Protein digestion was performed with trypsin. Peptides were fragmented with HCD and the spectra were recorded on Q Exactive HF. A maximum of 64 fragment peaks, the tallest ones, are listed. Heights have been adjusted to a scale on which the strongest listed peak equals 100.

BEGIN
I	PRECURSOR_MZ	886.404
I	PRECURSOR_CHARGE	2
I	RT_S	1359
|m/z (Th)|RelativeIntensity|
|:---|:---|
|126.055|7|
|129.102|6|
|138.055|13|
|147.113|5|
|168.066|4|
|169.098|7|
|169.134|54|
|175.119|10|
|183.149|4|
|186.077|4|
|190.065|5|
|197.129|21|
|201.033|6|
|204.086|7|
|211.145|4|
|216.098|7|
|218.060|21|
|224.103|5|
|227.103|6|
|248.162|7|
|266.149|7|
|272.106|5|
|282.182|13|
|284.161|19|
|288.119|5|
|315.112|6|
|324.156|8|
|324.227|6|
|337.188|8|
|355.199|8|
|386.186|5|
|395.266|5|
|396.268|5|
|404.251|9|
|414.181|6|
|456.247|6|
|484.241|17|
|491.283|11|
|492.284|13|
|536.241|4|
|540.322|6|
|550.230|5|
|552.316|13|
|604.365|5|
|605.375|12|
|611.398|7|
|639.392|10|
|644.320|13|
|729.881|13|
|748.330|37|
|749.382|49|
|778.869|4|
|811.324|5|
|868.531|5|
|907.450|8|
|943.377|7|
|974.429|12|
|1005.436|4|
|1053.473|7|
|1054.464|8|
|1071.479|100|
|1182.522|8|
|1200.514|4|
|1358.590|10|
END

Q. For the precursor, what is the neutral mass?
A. That works out to 1770.793 Da: (m/z − 1.00728) × 2.

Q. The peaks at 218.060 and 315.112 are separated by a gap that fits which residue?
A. Observed 97.052, residue mass 97.053, matched to proline (P).

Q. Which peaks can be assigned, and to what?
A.
y1-H2O	129.102
y1	147.113
a2	190.065
b2	218.060
int PVS-H2O	266.149
int PVS	284.161
int SAE	288.119
b3	315.112
int EPP	324.156
int PVSA	355.199
a4	386.186
b4	414.181
int PVSAE	484.241
y9++	536.241
y4	550.230
y6	748.330
y8	974.429
y9-H2O	1053.473
y9	1071.479
y10	1200.514
y12	1358.590

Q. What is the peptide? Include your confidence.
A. GC(cam)PVSAEPPEPTC(cam)ENK (prob. 90%)

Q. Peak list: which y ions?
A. y1, y4, y6, y8, y9, y10 and y12.

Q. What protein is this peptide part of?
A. Holocytochrome c-type synthase (HCCS, A0ABI7VW96), residues 38 to 53.